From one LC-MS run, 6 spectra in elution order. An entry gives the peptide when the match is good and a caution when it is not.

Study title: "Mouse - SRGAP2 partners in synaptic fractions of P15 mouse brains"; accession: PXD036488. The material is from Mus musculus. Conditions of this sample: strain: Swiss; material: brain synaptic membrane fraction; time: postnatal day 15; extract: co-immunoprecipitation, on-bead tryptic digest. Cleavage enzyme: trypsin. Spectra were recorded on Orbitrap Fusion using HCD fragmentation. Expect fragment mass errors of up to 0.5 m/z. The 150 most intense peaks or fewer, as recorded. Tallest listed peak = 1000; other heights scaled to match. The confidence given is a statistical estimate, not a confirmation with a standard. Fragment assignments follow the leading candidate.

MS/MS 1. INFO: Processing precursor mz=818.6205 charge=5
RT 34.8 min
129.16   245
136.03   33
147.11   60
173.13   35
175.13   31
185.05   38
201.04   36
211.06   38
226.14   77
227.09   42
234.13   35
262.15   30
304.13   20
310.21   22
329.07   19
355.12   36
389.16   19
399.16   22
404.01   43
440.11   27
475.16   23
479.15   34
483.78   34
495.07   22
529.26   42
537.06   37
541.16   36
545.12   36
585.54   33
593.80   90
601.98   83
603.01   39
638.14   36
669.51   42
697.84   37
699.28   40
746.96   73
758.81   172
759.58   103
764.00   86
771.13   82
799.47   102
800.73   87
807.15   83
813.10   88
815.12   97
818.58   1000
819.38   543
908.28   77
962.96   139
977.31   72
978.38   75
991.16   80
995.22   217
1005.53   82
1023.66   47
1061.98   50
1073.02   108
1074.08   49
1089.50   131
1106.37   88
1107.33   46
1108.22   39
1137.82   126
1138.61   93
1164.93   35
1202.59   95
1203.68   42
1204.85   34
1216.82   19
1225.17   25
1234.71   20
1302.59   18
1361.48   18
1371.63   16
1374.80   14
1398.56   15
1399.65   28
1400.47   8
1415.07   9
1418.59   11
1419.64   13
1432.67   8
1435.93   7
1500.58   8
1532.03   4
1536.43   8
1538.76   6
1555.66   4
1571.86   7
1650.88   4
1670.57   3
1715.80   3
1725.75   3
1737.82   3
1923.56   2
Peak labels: y1+ (147.11), y2+ (262.15), y3+ (399.16), y8+ (977.31), y10+ (1202.59), y10++ (601.98), y12+ (1398.56), y13++ (764.00), y22++ (1137.82), y22+++ (758.81), b9+ (978.38), b10+ (1106.37), b15++ (800.73), b17++ (908.28), y1-H2O+ (129.16), b2-H2O+ (226.14), b4-NH3+ (440.11), a15+ (1571.86), b29+++ or y28+++ (962.96), y29+++ or b30+++ (995.22), b10-NH3+ or y21++ (1089.50), parent-H2O^5 (815.12), b10+ M+1 (1107.33)
Top candidate: KDVNDTASFKPPEVASKPPGASLAGPKPVPQSQFSEHDK isolated at M+1
Estimated probability: 80%
Measured neutral mass: 4088.066 Da (M+1 peak)

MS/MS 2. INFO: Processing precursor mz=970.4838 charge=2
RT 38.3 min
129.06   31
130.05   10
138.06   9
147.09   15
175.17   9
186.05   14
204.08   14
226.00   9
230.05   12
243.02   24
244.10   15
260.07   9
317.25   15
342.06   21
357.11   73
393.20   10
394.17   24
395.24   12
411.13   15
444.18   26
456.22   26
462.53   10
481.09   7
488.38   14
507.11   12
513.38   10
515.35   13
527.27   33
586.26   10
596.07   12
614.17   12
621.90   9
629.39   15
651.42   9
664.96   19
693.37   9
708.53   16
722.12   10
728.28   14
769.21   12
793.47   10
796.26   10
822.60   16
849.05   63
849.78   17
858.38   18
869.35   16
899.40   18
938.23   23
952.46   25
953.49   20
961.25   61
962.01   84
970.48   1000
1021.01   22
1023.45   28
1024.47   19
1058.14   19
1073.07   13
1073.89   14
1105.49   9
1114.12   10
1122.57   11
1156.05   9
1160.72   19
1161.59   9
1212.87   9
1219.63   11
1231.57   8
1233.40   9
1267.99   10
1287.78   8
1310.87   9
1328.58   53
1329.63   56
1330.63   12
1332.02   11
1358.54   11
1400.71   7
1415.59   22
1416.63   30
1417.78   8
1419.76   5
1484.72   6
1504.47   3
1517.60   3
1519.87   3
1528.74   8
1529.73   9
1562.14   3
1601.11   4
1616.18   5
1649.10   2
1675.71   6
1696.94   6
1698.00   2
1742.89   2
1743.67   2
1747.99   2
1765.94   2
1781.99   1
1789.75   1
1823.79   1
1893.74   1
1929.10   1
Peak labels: y1+ (175.17), y10+ (1023.45), y12+ (1231.57), y13+ (1328.58), y13++ (664.96), y14+ (1415.59), y14++ (708.53), y15+ (1528.74), y17+ (1696.94), y17++ (849.05), b2+ (243.02), b4+ (411.13), b2-NH3+ (226.00), b4-H2O+ (393.20), b4-NH3+ (394.17), b5-NH3+ (507.11), b9-NH3+ (899.40), parent-H2O++ (961.25), y10+ M+1 (1024.47), y13+ M+1 (1329.63), y15+ M+1 (1529.73), y17+ M+1 (1698.00)
Top candidate: QNPALSPAHGGAGPTFNFR isolated at M+1
Estimated probability: 98%
Modified residues: none
Monoisotopic mass: 1937.9496 Da
Cleavages seen: 7 of 18
Measured neutral mass: 1938.953 Da (M+1 peak)

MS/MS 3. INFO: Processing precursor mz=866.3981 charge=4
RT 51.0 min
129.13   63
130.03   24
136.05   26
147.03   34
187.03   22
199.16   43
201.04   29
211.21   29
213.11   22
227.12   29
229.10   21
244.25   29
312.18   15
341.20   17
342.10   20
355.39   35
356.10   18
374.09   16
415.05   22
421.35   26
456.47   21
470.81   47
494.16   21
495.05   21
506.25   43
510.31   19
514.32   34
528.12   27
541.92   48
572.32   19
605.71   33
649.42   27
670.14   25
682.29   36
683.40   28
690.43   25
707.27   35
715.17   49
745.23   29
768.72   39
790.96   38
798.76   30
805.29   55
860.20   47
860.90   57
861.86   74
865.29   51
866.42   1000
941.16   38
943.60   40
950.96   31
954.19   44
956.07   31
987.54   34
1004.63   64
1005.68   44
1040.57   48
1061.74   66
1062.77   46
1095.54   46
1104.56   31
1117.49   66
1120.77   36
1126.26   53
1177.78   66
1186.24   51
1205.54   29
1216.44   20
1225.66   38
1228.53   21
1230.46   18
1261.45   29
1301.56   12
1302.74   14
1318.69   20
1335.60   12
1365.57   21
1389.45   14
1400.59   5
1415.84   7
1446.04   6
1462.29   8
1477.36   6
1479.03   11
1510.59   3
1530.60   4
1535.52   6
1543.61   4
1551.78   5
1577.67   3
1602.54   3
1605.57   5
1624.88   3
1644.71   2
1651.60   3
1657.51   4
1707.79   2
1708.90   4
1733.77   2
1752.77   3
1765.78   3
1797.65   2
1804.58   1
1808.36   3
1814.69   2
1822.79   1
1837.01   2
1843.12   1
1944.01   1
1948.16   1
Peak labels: y1+ (147.03), y3++ (229.10), y4+ (514.32), y8++ (494.16), y10+ (1228.53), y11+ (1365.57), y16++ (954.19), y17++ (1004.63), y18++ (1061.74), y19++ (1126.26), y21++ (1225.66), y22++ (1261.45), y28++ (1602.54), b3++ (187.03), b7++ (421.35), b8++ (470.81), b9++ (506.25), b10++ (541.92), b11++ (605.71), b20++ (1117.49), y1-H2O+ (129.13), y21-H2O++ (1216.44), y23-H2O++ (1301.56), b16-NH3+ (1765.78), Y immonium (136.05)
Top candidate: KEDAEHMVAAQQDTLDAEIHIETENQGM(ox)YK isolated at M+2
Estimated probability: 98%
Modified residues: oxidation on M28
Monoisotopic mass: 3459.5559 Da
Cleavages seen: 16 of 29
Measured neutral mass: 3461.563 Da (M+2 peak)

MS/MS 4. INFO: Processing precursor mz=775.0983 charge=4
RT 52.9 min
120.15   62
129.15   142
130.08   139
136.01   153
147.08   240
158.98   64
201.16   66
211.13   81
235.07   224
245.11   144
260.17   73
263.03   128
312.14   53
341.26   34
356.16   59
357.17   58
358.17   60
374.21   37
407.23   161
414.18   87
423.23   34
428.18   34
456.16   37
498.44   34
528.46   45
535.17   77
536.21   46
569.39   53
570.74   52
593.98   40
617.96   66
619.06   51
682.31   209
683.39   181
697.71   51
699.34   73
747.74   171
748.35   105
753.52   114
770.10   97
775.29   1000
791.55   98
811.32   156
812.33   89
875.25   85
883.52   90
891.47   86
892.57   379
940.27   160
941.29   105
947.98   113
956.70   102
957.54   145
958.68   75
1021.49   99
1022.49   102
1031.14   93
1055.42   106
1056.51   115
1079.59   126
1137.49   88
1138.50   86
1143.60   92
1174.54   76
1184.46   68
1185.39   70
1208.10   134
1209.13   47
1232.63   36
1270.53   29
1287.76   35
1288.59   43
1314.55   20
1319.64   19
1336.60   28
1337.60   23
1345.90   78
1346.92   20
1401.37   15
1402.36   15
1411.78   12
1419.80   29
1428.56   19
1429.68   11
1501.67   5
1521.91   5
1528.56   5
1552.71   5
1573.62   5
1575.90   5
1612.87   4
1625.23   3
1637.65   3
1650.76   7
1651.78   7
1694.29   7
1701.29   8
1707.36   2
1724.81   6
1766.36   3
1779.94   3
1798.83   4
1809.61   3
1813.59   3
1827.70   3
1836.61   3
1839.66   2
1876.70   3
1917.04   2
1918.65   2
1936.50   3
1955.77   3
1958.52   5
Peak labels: y1+ (147.08), y2+ (260.17), y3+ (407.23), y5+ (682.31), y6+ (811.32), y7+ (940.27), y8+ (1055.42), y9+ (1184.46), y11+ (1428.56), b2+ (263.03), b10+ (1137.49), b10++ (569.39), b11++ (617.96), b13++ (747.74), b14++ (791.55), b16++ (892.57), b17++ (956.70), b18++ (1021.49), b20++ (1143.60), b21++ (1208.10), b2-H2O+ (245.11), b16-H2O++ (883.52), b17-H2O++ (947.98), a2+ (235.07), F immonium (120.15), Y immonium (136.01), y6+ M+1 (812.33), y7+ M+1 (941.29), y11+ M+1 (1429.68)
Top candidate: YVSGKRPDYAPMESSDEEDEEFQFIK isolated at M+1
Estimated probability: 80%
Other contenders: YVSGKRPDYAPMESSDEEDEEFQ(deam)FIK - 5%
Measured neutral mass: 3096.364 Da (M+1 peak)

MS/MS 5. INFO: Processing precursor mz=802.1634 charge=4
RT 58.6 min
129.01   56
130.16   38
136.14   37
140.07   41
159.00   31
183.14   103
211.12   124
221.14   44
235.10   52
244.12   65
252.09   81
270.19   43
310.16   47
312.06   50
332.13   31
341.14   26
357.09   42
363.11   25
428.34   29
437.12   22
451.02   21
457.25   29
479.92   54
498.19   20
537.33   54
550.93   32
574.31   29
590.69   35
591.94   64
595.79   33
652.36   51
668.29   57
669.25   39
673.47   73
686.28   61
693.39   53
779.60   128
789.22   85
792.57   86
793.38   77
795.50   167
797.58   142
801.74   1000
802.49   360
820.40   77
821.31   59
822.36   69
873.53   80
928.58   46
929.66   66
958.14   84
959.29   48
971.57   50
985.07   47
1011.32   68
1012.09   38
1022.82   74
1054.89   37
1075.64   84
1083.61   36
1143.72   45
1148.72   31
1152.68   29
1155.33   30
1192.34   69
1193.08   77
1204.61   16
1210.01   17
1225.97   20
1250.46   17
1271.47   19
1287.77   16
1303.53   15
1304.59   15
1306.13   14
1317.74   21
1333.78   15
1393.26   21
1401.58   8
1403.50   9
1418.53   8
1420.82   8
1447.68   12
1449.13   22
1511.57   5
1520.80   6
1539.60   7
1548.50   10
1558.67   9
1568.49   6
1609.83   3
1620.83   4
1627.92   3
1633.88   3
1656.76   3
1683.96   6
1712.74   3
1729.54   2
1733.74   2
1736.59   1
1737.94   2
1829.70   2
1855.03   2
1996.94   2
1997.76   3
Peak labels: y2+ (244.12), y5+ (574.31), y9++ (479.92), y12+ (1303.53), y12++ (652.36), y13+ (1418.53), y17++ (929.66), y18++ (1011.32), y20++ (1143.72), y21++ (1192.34), y24++ (1333.78), y26++ (1447.68), y28+++ (1022.82), b2+ (252.09), b8+ (820.40), b11++ (591.94), b12++ (673.47), b14++ (779.60), b15+ (1656.76), b16+++ (595.79), b23++ (1250.46), b25++ (1393.26), b26+++ (958.14), y1-H2O+ (129.01), y6-NH3+ (686.28), y13-NH3+ (1401.58), b2-NH3+ (235.10), b24-H2O++ (1306.13), Y immonium (136.14), y12+ M+1 (1304.59)
Top candidate: HNGIDGLIPHQYIVVQDTEDGVVERSSPK isolated at M+3
Estimated probability: 95%
Modified residues: none
Monoisotopic mass: 3201.6055 Da
Cleavages seen: 18 of 28
Measured neutral mass: 3204.624 Da (M+3 peak)

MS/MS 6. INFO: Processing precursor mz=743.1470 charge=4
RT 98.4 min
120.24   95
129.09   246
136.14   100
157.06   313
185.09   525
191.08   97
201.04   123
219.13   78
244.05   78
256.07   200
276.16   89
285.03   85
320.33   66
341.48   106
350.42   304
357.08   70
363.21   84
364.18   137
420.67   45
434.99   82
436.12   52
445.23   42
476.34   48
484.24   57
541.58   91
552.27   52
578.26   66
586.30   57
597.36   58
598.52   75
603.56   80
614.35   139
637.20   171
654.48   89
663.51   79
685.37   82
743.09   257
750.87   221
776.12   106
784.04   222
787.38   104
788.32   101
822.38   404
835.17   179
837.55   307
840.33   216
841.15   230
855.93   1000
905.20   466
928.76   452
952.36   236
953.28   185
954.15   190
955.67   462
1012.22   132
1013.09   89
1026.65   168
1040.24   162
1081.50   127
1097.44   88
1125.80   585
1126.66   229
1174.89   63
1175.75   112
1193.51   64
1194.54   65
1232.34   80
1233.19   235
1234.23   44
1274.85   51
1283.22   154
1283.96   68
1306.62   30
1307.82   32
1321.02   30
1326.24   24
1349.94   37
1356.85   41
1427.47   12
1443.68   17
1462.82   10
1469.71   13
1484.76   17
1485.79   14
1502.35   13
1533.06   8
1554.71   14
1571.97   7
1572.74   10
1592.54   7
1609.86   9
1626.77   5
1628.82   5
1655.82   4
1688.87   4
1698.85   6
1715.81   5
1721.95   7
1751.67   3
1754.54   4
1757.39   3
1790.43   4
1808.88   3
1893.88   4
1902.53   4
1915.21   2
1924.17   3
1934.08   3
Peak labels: y2+ (276.16), y4+ (552.27), y7+ (837.55), y8+ (952.36), y10+ (1193.51), y11+ (1306.62), y15+++ (603.56), y18++ (1040.24), y19++ (1097.44), y20++ (1125.80), y20+++ (750.87), y21++ (1174.89), y21+++ (784.04), y22++ (1232.34), y23++ (1283.22), y23+++ (855.93), y24++ (1356.85), y25+++ (928.76), b2+ (185.09), b3+ (256.07), b9++ (445.23), y1-H2O+ (129.09), a2+ (157.06), y22+++ or b16-H2O++ (822.38), F immonium (120.24)
Top candidate: IAAFTDVGNSLAHVQHLLKDLTAFEEK isolated at M+2
Estimated probability: 98%
Modified residues: none
Monoisotopic mass: 2966.5502 Da
Cleavages seen: 15 of 26
Measured neutral mass: 2968.559 Da (M+2 peak)